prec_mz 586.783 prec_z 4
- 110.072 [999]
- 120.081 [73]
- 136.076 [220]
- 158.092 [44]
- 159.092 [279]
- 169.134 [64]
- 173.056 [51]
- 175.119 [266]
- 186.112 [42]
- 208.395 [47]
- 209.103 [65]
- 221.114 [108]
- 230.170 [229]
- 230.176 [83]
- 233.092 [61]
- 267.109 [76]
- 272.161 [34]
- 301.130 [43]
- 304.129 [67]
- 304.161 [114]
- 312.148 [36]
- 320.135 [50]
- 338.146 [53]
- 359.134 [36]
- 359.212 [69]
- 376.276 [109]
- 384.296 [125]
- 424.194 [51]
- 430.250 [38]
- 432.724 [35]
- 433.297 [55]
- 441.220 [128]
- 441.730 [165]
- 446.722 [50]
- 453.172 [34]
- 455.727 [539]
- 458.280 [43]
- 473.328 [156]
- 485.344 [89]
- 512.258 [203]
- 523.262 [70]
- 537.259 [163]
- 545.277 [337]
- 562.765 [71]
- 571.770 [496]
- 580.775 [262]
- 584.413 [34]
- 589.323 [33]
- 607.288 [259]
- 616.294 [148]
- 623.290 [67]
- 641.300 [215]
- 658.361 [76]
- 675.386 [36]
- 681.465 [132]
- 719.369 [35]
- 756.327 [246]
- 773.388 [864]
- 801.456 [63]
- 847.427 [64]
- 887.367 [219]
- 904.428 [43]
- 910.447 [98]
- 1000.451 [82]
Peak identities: imm(H) at 110.072, imm(Y) at 136.076, y(1)-NH3 at 158.092, y(1) at 175.119, AH internal at 209.103, y(3)^2 at 221.114, whole tag at 230.170, HE internal at 267.109, SAI internal at 272.161, HY internal at 301.130, y(2) at 304.161, y(5)-H2O^2 at 312.148, EAH-H2O internal at 320.135, EAH internal at 338.146, b(1) at 359.212, y(3)-NH3 at 424.194, b(2) at 430.250, y(3) at 441.220, b(6)-H2O^2 at 446.722, DEAH internal at 453.172, b(6)^2 at 455.727, y(4) at 512.258, b(7)^2 at 537.259, b(3) at 545.277, b(8)-H2O^2 at 571.770, b(8)^2 at 580.775, b(9)-H2O^2 at 607.288, b(9)^2 at 616.294, y(5)-H2O at 623.290, y(5) at 641.300, b(4) at 658.361, y(6) at 756.327, b(5) at 773.388, y(7) at 887.367, b(6) at 910.447, y(8) at 1000.451
Ranked matches:
1. [TMT6plex]-EADLDHYSAIIMDEAHER (99%)
PTMs: a TMT 6/10/11-plex tag on the N-terminus | Bond coverage: 17 of 17 | Source protein: Pre-mRNA-splicing factor ATP-dependent RNA helicase PRP16 (DHX38, Q92620)

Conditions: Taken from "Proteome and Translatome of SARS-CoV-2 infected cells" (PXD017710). The sample was obtained from Homo sapiens. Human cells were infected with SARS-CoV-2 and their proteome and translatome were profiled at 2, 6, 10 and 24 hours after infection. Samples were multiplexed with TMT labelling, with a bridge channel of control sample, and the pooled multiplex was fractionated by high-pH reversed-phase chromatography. Recorded for this sample: run type: fraction series; material: cells; fraction: 3. The enzyme used for digestion was trypsin. Peptides were fragmented with HCD and the spectra were recorded on Q Exactive HF.